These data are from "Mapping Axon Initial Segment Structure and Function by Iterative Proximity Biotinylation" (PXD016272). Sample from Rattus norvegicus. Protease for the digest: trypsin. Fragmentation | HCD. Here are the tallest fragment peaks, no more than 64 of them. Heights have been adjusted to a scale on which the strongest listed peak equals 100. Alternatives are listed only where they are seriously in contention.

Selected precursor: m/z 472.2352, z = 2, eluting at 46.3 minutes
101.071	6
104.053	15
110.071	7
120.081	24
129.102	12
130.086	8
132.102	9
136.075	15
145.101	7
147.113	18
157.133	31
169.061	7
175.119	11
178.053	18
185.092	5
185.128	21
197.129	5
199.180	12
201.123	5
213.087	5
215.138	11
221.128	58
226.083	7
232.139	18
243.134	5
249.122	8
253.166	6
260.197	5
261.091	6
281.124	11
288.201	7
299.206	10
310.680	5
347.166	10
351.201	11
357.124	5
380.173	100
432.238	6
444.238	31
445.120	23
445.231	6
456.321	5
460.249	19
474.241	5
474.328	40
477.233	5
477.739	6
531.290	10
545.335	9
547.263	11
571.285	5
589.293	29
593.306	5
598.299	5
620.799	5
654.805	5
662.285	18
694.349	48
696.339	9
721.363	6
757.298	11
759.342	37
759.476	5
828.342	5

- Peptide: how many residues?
  Its length is 8 residues.

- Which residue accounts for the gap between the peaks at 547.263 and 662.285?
  The distance between the peaks is 115.022, which fits the residue mass of aspartate (D), 115.027.

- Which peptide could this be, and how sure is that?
  LAPDDAWR
Match confidence: confident

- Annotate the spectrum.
  175.119: y1+, 432.238: y3+, 547.263: y4+, 662.285: y5+, 759.342: y6+, 380.173: y6++, 185.128: b2+, 157.133: a2+

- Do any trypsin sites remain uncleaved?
  No, none.

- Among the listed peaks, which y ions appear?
  y1, y3, y4, y5 and y6.

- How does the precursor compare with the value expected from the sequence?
  m/z calculated: 472.2352. Resulting error: -0.1 ppm.